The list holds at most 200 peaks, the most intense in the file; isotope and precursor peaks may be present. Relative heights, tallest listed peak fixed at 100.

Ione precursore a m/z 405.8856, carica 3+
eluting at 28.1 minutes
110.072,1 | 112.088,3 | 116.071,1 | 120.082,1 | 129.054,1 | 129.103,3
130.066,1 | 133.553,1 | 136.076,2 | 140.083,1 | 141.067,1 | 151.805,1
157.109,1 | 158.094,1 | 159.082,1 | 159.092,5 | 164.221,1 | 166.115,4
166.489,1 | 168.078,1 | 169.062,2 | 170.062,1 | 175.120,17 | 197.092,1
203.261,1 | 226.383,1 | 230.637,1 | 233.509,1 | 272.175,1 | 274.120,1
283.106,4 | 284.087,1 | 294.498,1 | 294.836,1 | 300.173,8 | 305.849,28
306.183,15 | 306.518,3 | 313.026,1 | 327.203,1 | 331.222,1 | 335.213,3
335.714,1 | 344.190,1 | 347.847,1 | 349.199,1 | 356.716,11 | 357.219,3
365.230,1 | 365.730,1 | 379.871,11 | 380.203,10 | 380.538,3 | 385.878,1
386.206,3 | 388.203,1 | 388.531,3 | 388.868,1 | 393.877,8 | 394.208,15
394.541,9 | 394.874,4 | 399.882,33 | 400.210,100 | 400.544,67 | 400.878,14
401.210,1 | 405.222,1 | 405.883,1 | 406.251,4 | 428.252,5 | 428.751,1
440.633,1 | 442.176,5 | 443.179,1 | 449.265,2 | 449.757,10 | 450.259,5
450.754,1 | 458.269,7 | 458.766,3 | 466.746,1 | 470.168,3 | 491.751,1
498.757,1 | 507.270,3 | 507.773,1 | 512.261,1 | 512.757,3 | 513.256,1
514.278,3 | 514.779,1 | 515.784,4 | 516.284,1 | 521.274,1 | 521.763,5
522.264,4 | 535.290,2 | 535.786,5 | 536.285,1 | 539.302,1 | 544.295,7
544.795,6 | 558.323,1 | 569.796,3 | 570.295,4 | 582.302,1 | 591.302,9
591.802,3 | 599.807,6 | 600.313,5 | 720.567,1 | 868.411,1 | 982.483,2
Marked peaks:
ion	m/z
Imm-R-NH3	112.088
y1-H2O	157.109
a2	158.094
Imm-W	159.092
y2²⁺	166.115
b2-H2O	168.078
b2-NH3	169.062
y1	175.120
y3²⁺	230.637
b3-H2O	283.106
b3-NH3	284.087
y4-NH3²⁺	300.173
y6³⁺	305.849
y6³⁺+i	306.183
y6³⁺+2i	306.518
y2	331.222
y7³⁺	344.190
y5-NH3²⁺	356.716
y5-NH3²⁺+i	357.219
y5²⁺	365.230
y5²⁺+i	365.730
precursor-H2O³⁺	399.882
precursor-NH3³⁺	400.210
precursor-NH3³⁺+i	400.544
precursor-NH3³⁺+2i	400.878
precursor-NH3³⁺+3i	401.210
precursor³⁺	405.883
y6-H2O²⁺	449.265
y6-NH3²⁺	449.757
y6-NH3²⁺+i	450.259
y6²⁺	458.269
y6²⁺+i	458.766
b4-NH3	470.168
y7-NH3²⁺	507.270
y7-NH3²⁺+i	507.773
b8-H2O²⁺	512.261
b8-NH3²⁺	512.757
b8-NH3²⁺+i	513.256
y7²⁺	515.784
y7²⁺+i	516.284
y8-H2O²⁺	535.290
y8-NH3²⁺	535.786
y8-NH3²⁺+i	536.285
y8²⁺	544.295
y8²⁺+i	544.795
Rank 1: QGDWIRERR (almost certain)
Modifications: none
Monoisotopic mass: 1214.6269 Da
Precursor error: +6.7 ppm
Share of listed intensity explained: 70%
Bonds covered: 7 of 8
Precursor neutral mass: 1214.635 Da
Order not shown by the fragments: I5-R6

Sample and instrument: The specimen is from Homo sapiens. MS2 fragmentation method: HCD.